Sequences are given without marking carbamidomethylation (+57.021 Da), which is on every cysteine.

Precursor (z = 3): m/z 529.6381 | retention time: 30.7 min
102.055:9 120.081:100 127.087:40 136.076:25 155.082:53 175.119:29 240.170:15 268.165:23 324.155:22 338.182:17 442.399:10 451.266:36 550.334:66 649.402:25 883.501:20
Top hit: GPILPPESFVVLYR (confident)
Modified residues: none | Elemental formula: C77H119N17O19 | Calculated mass: 1585.8868 Da | Matched intensity: 98% | Cleavages seen: 8 of 13 | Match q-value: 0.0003 | Protein: Procollagen C-endopeptidase enhancer 1 (Pcolce, Q61398) | Location: 432-445 | Taxon: Mus musculus | Neutral mass: 1585.892 Da
Peaks accounted for: 102.055 (Imm-E); 120.081 (Imm-F); 127.087 (a2); 136.076 (Imm-Y); 155.082 (b2); 175.119 (y1); 240.170 (a3); 268.165 (b3); 324.155 (int PPE); 338.182 (y2); 451.266 (y3); 550.334 (y4); 649.402 (y5); 883.501 (y7)

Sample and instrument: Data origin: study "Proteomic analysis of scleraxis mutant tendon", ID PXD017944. The biological material was derived from Mus musculus. Conditions of this sample: material: plantaris tendon; genotype: wild type; treatment: mechanical overload; time: 14 days overload; extract: 4 M guanidine-HCl soluble fraction. Protein digestion was performed with trypsin. Mass spectrometer used: Q Exactive.